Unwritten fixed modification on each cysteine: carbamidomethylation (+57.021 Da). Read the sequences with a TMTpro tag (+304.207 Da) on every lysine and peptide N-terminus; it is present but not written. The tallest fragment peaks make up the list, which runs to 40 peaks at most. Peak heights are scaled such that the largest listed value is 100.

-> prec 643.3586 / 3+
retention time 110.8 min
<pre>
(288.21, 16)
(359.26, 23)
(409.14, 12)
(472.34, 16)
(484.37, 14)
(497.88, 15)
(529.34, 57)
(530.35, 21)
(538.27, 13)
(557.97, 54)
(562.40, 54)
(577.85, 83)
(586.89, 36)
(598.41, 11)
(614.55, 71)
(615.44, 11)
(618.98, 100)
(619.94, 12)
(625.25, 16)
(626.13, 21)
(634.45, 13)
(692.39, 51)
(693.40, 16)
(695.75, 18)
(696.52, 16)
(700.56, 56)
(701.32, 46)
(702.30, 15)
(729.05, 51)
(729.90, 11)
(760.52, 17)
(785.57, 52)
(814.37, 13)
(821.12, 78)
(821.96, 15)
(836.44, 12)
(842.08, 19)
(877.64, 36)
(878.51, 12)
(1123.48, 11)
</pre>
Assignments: 288.21 y2, 359.26 y3, 472.34 y4, 529.34 y5, 692.39 y6, 497.88 b6++, 1123.48 b7, 562.40 b7++, 618.98 b8++, 700.56 b9++, 729.05 b10++, 785.57 b11++, 821.12 b12++, 877.64 b13++, 693.40 y6 isotope
Candidate: WGFGLEELYGLALR (probable)
Modified residues: only the fixed ones; Theoretical neutral mass: 1927.0528 Da; Explained intensity: 52%; Bonds covered: 8 of 13; Residues the ladder does not order: W1-E6

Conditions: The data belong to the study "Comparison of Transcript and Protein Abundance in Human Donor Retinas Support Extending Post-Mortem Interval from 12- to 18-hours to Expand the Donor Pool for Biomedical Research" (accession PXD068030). Sample source (organism): Homo sapiens. The sample: material: retina (macular punch inferior to fovea); mixed in multiplex: post-mortem interval 12 h and 18 h, 7 donors; fraction: high pH fraction 34% acetonitrile. Cleaved with trypsin. Fragmentation was carried out by CID, with Orbitrap Eclipse as the instrument. Expect fragment mass errors of up to 0.5 m/z.